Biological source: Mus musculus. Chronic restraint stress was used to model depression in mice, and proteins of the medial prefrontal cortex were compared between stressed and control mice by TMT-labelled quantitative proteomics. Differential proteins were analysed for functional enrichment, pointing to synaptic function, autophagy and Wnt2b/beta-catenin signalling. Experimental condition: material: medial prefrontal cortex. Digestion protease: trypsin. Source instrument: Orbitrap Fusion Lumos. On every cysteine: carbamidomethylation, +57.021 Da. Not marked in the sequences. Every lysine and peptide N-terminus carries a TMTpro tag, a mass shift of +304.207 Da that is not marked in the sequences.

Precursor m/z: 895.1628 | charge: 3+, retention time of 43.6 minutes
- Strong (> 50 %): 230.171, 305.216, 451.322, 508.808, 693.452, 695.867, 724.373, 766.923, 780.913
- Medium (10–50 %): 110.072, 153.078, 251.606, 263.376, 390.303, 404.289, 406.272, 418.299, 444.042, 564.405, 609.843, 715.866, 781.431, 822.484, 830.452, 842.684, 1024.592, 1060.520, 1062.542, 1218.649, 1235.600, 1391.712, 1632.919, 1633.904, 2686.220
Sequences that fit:
1) IVDRIDSDGDGLVTTEELK [99%]
PTMs: only the fixed ones
Species: Mus musculus
Assignments: {"724.373": "b_11^2", "451.322": "y_1", "780.913": "b_12^2", "695.867": "b_10^2", "305.216": "whole tag", "693.452": "y_3", "508.808": "b_6^2", "564.405": "y_2", "609.843": "b_8^2", "418.299": "b_1", "822.484": "y_4", "1218.649": "b_8", "1024.592": "y_6", "830.452": "b_13^2", "390.303": "a_1", "1060.520": "b_17^2", "715.866": "b_11-NH3^2"}